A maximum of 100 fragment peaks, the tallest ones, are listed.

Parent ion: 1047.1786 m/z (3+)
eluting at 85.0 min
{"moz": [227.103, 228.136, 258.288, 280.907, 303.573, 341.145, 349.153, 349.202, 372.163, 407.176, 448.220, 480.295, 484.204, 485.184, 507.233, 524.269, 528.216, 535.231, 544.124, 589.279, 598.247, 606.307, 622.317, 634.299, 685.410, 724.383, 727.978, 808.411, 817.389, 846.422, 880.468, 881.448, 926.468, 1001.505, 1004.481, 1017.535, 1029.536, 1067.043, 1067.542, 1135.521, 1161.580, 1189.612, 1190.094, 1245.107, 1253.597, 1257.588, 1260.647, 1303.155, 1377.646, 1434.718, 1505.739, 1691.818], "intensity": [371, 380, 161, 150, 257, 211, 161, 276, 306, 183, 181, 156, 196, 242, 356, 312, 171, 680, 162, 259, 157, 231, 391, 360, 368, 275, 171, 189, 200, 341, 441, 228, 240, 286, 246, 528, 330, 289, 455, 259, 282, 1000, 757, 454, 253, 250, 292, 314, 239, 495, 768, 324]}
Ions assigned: 372.16 [b4], 448.22 [internal GYVQ], 507.23 [a5], 524.27 [y4], 535.23 [b5], 622.32 [y12-NH3^2], 634.30 [b6], 724.38 [y6], 880.47 [y8], 1004.48 [y30^3], 1017.54 [y9], 1029.54 [y21-H2O^2], 1067.04 [y22^2], 1067.54 [y22^2 M+1], 1135.52 [b12], 1189.61 [y11], 1245.11 [y26-NH3^2], 1253.60 [y26^2], 1260.65 [y12], 1303.16 [y27^2], 1434.72 [y14], 1505.74 [y15]
Top candidate: GAWGYVQGGMGALSDAIASSATAHGVSIFTEK - highly likely, 90%
PTMs: none | Molecular formula: C138H211N37O45S | Calculated mass: 3138.5080 Da | Mass error: +1.9 ppm | Bonds covered: 14 of 31 | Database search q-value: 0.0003 | Species: Bos taurus

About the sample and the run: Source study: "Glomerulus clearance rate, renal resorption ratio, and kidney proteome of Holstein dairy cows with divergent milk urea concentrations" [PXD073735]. The biological material was derived from Bos taurus. Sample conditions: strain: German Holstein; material: kidney cortex and medulla; medium: total mixed ration, 15% crude protein. The digestion used trypsin. Acquisition was done on Q Exactive HF.